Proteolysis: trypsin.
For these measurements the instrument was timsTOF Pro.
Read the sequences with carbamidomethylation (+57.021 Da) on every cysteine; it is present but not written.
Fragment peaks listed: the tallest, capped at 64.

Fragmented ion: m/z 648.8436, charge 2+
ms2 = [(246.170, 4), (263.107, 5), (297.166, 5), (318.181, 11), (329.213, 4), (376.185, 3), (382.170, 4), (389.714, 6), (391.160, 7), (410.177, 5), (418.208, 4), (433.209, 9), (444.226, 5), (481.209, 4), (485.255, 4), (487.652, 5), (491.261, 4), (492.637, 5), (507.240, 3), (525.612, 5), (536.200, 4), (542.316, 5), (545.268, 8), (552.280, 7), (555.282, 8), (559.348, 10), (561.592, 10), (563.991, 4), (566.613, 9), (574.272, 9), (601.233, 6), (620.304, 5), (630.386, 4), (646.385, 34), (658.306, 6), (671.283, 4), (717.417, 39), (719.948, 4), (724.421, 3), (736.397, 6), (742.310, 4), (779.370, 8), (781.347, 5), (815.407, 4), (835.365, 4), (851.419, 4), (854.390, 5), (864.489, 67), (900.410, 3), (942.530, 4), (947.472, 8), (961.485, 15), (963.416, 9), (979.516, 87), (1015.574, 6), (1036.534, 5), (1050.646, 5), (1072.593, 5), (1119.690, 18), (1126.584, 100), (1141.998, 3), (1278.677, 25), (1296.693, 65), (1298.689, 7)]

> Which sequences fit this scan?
{"GLFDFASNLGKK": "almost certain, 99%"}

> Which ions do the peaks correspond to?
559.348 → y5
646.385 → y6
717.417 → y7
864.489 → y8
979.516 → y9
1126.584 → y10
318.181 → b3
433.209 → b4
555.282 → y10-17^2
835.365 → b8-17
947.472 → b9-18
1296.693 → precursor
376.185 → internal LFD
481.209 → internal FDFA

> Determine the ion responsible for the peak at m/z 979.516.
The ion at m/z 979.516 is y9, corresponding to the last 9 residues (DFASNLGKK), charge 1+.

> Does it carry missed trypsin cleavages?
Yes, 1: after K11.

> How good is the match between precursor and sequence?
The theoretical m/z is 648.8510, which gives an error of -11.4 ppm.